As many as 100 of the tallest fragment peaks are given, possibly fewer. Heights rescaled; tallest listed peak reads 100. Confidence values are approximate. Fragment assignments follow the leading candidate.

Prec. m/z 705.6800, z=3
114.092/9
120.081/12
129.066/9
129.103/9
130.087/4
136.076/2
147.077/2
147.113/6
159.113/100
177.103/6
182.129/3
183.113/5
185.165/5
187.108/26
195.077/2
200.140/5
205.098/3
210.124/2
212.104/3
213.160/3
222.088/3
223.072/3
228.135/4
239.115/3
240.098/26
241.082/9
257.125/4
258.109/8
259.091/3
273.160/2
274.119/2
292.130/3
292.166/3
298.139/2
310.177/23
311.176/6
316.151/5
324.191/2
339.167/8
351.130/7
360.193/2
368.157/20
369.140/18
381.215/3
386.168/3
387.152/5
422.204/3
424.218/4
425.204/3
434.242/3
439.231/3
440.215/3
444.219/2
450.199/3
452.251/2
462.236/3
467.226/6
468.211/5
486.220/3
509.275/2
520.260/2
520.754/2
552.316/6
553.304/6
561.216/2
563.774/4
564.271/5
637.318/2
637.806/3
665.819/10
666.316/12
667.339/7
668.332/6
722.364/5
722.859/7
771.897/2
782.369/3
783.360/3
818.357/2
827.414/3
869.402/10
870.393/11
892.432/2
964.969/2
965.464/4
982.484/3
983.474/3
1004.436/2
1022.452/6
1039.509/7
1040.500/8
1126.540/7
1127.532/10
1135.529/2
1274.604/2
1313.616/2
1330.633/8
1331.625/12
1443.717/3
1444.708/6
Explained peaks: 147.113: y1 +K | 310.177: y2 +Y | 424.218: y3 +N | 552.316: y4 +K | 667.339: y5 +D | 782.369: y6 +D | 869.402: y7 +S | 982.484: y8 +L | 1039.509: y9 +G | 520.260: y9++ | 1126.540: y10 +S | 563.774: y10++ | 1330.633: y12 +GF | 665.819: y12++ | 1443.717: y13 +I | 722.364: y13++ | 771.897: y14++ +V | 964.969: y17++ +EQQ[Deamidated] | 187.108: b2 +SV | 316.151: b3 +E | 129.103: y1-H2O | 130.087: y1-NH3 | 292.166: y2-H2O | 147.077: y2-NH3++ | 965.464: y8-NH3 | 1313.616: y12-NH3 | 827.414: y15-H2O++ | 298.139: b3-H2O | 159.113: a2 | 177.103: GF-CO internal | 185.165: VI-CO internal | 205.098: GF internal | 213.160: VI internal | 240.098: EQ-H2O internal | 258.109: EQ internal | 274.119: GFS-H2O internal | 292.130: GFS internal | 369.140: EQQ[Deamidated]-H2O internal | 387.152: EQQ[Deamidated] internal | 486.220: VEQQ[Deamidated] internal | 120.081: immonium F | 136.076: immonium Y | 564.271: y10++ iso1 | 666.316: y12++ iso1 | 722.859: y13++ iso1 | 1331.625: y12 iso1
Proposed sequence: SVEQQ[Deamidated]VIGFSGLSDDKNYK
Reliability: 0.80
Alternative assignments: SVEQ[Deamidated]QVIGFSGLSDDKNYK (prob. 0.20)
The fragments leave the site open.

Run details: Organism of origin: Homo sapiens. Digestion was done with trypsin. Fragmented by HCD.